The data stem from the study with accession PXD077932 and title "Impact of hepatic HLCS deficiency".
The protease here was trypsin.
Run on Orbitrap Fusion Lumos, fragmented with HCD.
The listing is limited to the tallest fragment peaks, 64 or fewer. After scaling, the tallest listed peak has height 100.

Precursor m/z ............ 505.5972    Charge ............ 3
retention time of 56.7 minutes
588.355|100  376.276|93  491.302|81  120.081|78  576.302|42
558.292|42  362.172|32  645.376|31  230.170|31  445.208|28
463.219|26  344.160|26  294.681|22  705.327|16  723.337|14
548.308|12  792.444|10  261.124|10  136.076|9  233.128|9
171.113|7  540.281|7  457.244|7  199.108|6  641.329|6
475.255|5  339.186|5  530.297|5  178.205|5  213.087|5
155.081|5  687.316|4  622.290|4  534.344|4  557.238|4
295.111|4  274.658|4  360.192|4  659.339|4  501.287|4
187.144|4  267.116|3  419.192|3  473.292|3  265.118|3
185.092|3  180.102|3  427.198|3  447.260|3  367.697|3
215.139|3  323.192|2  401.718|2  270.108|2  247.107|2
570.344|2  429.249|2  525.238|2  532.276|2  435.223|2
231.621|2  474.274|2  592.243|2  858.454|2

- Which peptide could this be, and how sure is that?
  {"TPYTIM(+15.99)FGPDK(+229.16)": "very high"}

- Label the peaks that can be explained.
  y1 = 376.276 | y2 = 491.302 | y3 = 588.355 | y3²⁺ = 294.681 | y4 = 645.376 | y4²⁺ = 323.192 | y5 = 792.444 | b2 = 199.108 | b3 = 362.172 | b4 = 463.219 | b5 = 576.302 | b6 = 723.337 | y2-H2O = 473.292 | y2-NH3 = 474.274 | y3-H2O = 570.344 | b3-H2O = 344.160 | b4-H2O = 445.208 | b5-H2O = 558.292 | b6-CH4SO = 659.339 | b6-H2O = 705.327 | a2 = 171.113 | a4 = 435.223 | a5 = 548.308 | int GP = 155.081 | int PD-CO = 185.092 | int TI-CO = 187.144 | int PD = 213.087 | int TI = 215.139 | int PY-CO = 233.128 | int YT-H2O = 247.107 | int PY = 261.124 | int YT = 265.118 | int M(+15.99)F-CO = 267.116 | int GPD = 270.108 | int M(+15.99)F = 295.111 | int PYTI = 475.255 | int YTIM(+15.99) = 525.238 | int PYTIM(+15.99) = 622.290 | Imm-F = 120.081 | Imm-Y = 136.076 | intact tag = 230.170

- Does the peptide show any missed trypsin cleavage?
  Missed cleavages: none.